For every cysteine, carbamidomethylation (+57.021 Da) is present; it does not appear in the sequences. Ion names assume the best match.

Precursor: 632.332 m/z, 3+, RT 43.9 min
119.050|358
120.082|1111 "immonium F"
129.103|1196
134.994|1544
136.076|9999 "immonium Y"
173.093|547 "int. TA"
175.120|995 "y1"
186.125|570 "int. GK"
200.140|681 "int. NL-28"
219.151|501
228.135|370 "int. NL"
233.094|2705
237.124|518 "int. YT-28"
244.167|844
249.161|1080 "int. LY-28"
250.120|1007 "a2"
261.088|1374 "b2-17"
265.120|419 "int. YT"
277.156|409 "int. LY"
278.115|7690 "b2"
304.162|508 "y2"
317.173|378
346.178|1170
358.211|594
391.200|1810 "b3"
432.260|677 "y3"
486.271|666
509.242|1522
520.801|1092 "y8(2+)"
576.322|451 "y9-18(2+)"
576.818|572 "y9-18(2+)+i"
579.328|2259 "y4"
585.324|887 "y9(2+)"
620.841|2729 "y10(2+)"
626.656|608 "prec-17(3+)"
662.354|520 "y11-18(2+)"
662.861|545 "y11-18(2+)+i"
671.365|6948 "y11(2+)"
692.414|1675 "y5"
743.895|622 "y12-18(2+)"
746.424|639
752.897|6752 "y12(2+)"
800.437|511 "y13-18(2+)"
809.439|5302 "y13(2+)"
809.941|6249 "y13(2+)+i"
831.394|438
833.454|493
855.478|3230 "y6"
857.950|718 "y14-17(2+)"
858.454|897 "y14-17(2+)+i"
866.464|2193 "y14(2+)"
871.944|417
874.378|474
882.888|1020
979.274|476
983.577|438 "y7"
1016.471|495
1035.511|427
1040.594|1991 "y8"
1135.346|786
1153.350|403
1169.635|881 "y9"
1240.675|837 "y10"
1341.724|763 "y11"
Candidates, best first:
  YNLYTAEGKYIFKER [99%]
Modified residues: none
Elemental formula: C89H131N21O25
Monoisotopic mass: 1893.9625 Da
Explained intensity: 82%
From protein: Activating signal cointegrator 1 complex subunit 1 (ASCC1, Q8N9N2)
Location: 323-337
Neutral mass: 1893.974 Da

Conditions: The sample originates from Homo sapiens. Digestion enzyme: trypsin. The peptide ions were fragmented by HCD.